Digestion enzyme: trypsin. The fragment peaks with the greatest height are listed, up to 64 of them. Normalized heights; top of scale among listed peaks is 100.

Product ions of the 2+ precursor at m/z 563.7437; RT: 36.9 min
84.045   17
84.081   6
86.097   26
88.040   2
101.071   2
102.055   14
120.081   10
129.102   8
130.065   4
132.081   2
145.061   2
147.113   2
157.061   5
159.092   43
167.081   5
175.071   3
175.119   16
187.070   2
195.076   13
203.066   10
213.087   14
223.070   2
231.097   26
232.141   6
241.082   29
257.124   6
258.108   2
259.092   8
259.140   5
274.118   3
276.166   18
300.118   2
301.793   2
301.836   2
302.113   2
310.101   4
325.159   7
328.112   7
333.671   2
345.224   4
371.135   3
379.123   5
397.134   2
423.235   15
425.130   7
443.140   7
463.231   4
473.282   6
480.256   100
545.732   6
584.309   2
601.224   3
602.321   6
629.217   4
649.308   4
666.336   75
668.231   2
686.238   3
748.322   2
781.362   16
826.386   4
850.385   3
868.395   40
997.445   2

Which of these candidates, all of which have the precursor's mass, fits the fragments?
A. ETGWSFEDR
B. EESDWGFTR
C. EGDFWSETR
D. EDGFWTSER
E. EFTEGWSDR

B. A count of matched b and y ions gives 3 for A, 10 for B, 4 for C, 2 for D and 3 for E.

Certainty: near certain, 99%
Fragment ions: 84.045 (imm(E-H2O)); 88.040 (imm(D)); 102.055 (a1); 120.081 (imm(F)); 159.092 (imm(W)); 175.071 (internal SD-CO); 175.119 (y1); 203.066 (internal SD); 231.097 (a2); 241.082 (b2-H2O); 259.092 (b2); 259.140 (y2-NH3); 274.118 (internal DW-CO); 276.166 (y2); 302.113 (internal DW); 325.159 (y5-NH3^2); 328.112 (b3-H2O); 333.671 (y5^2); 423.235 (y3); 443.140 (b4-H2O); 463.231 (y4-NH3); 480.256 (y4); 629.217 (b5-H2O); 649.308 (y5-NH3); 666.336 (y5); 686.238 (b6-H2O); 781.362 (y6); 850.385 (y7-H2O); 868.395 (y7); 997.445 (y8)